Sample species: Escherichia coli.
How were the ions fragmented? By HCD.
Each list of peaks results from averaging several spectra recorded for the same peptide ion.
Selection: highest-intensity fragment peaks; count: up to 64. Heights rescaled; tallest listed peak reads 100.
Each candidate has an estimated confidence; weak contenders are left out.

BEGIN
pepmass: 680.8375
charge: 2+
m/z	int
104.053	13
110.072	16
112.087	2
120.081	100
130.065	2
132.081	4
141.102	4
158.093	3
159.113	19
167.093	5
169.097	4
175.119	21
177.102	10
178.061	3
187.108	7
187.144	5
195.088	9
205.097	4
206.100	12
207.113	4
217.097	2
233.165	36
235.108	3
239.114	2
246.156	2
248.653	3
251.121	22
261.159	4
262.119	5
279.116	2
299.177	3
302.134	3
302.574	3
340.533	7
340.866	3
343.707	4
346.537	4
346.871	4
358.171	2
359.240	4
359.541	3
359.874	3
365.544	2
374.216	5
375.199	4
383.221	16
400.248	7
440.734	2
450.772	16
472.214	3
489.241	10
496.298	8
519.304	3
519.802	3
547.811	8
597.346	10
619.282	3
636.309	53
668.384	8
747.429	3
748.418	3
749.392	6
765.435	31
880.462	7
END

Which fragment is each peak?
  175.119 y1 +R
  246.156 y2 +A
  359.240 y3 +L
  496.298 y4 +H
  597.346 y5 +T
  668.384 y6 +A
  765.435 y7 +P
  383.221 y7(2+)
  880.462 y8 +D
  440.734 y8(2+)
  158.093 y1-17
  747.429 y7-18
  374.216 y7-18(2+)
  141.102 int(PA-28)
  159.113 int(SV-28)
  169.097 int(PA)
  187.108 int(SV)
  207.113 int(FS-28)
  217.097 int(FS-18)
  235.108 int(FS)
  239.114 int(TH)
  302.134 int(SVD)
  104.053 imm(M)
  110.072 imm(H)
  112.087 imm(R-17)
  120.081 imm(F)

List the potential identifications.
M(+15.99)FSVDPATHLAR
Match confidence: very high
Not ruled out: none

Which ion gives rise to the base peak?
The identity of the m/z 120.081 peak is imm(F): the immonium ion of phenylalanine.

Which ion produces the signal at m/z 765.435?
m/z 765.435 is labelled y7, which refers to the last 7 residues (PATHLAR), charge 1+.

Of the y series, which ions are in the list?
y1, y2, y3, y4, y5, y6, y7 and y8.

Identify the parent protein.
Glucans biosynthesis protein D (mdoD, P40120), residues 118 to 129.